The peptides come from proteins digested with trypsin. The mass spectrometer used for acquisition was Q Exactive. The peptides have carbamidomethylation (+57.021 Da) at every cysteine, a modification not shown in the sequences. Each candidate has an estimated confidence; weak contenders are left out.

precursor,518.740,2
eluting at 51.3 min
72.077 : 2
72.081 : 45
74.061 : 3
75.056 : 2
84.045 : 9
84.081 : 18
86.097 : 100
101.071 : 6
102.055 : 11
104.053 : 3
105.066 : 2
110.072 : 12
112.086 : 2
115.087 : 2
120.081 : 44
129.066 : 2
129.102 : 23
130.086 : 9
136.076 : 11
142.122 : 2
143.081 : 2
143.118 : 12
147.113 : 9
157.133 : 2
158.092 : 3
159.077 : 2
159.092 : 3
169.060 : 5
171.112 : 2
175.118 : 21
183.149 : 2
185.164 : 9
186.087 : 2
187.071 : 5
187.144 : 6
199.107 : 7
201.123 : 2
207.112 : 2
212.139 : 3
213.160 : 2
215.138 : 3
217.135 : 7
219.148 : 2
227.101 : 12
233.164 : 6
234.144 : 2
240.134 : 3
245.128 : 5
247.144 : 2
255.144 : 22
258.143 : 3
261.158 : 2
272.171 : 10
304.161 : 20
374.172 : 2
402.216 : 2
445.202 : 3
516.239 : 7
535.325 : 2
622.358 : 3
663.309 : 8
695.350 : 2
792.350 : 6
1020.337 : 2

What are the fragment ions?
175.12,y1 +R
304.16,y2 +E
516.24,y4 +PD
663.31,y5 +F
792.35,y6 +E
445.20,y7++ +P
245.13,b2 +FP
374.17,b3 +E
158.09,y1-NH3
217.14,a2
84.05,imm(E-H2O)
102.06,imm(E)
112.09,imm(R-NH3)
120.08,imm(F)

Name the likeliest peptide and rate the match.
#1 FPEFPDER (high)